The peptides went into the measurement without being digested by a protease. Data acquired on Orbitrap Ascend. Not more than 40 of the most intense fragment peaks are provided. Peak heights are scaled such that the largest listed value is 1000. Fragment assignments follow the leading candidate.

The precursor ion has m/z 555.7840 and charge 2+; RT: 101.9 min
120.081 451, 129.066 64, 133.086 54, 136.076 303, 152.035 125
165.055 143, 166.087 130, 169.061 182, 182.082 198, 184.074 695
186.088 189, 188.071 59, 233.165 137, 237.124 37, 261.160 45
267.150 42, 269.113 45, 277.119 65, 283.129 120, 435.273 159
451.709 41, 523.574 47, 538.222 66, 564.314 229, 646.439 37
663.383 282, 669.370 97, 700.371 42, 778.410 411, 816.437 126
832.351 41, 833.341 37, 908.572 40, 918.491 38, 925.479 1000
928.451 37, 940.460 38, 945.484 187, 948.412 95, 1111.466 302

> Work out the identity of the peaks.
Imm-F 120.081; b2-NH3 169.061; b2 186.088; internal EF 277.119; y3 435.273; y4 564.314; y5 663.383; y6 778.410; y7 925.479

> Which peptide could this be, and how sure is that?
GQFDVEFRL [99%]

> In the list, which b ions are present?
b2.

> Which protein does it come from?
BBSome complex member BBS1 (BBS1, Q8NFJ9), residues 255 to 263.